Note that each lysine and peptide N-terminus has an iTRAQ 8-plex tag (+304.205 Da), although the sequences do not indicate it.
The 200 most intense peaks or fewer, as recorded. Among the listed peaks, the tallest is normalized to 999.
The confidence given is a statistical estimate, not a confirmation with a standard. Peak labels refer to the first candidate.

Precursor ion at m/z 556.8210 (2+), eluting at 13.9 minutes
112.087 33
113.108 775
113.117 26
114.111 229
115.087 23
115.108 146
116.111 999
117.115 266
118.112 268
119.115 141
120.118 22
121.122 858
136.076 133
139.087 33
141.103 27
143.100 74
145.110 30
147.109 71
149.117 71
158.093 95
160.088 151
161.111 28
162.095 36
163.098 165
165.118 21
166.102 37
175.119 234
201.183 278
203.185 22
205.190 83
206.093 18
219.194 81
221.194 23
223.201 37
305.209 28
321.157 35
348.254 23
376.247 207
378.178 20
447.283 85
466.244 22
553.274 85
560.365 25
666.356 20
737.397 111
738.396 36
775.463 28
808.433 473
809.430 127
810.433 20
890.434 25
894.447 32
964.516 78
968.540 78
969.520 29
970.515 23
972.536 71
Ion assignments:
116.111  reporter ion
121.122  reporter ion
113.108  reporter ion
118.112  reporter ion
117.115  reporter ion
175.119  y_1
114.111  reporter ion
376.247  b_1
115.108  reporter ion
119.115  reporter ion
136.076  imm Y
737.397  y_7
158.093  y_1-NH3
553.274  y_5
447.283  b_2
738.396  y_7 isotope
321.157  y_2-NH3
112.087  imm R-NH3
775.463  b_6
113.117  reporter ion
560.365  b_3
348.254  a_1
120.118  reporter ion
466.244  y_4
666.356  y_6
378.178  y_3-NH3
Likeliest peptide: AAISAGYR
Estimated probability: 0.65
Close rivals: AALSAGYR [0.35]
These differ only by I and L, which have the same mass.
Precursor neutral mass: 1111.627 Da

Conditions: The analysed material came from Acanthochromis polyacanthus. Recorded for this sample: material: whole brain; time: juvenile, 5 weeks old; extract: protein, tryptic peptides, SCX fractionated; mixed channels: control and elevated CO2 (short-term, long-term, inter-generational) for sensitive and tolerant parental phenotypes. The protease used was trypsin. The experiment used Q Exactive HF as its mass spectrometer.